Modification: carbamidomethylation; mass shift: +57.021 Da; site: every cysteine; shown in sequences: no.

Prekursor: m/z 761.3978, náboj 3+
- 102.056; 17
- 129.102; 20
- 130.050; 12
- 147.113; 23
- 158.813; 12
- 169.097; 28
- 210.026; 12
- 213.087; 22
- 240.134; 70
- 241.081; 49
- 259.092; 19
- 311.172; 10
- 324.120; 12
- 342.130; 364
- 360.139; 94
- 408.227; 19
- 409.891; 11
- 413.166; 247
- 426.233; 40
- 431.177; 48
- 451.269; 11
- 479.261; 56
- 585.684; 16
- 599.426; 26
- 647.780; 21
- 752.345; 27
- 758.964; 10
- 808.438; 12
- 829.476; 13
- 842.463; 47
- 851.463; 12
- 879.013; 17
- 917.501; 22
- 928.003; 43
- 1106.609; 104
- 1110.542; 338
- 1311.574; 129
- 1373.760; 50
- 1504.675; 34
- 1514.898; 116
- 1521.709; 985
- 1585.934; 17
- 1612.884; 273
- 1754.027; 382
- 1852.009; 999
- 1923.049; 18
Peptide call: not identified
Observed mass: 2281.172 Da

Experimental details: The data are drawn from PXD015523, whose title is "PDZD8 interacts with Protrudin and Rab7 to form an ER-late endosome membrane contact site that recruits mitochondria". Material from Homo sapiens was analysed. Recorded for this sample: strain: HCT116; material: cells; treatment: DSP crosslinking; extract: immunoprecipitation, on-bead tryptic digest. Proteolysis was carried out with trypsin. Instrument of acquisition: Q Exactive Plus. The peak lists were processed by MaxQuant, which moves fragments of known charge to their 1+ m/z.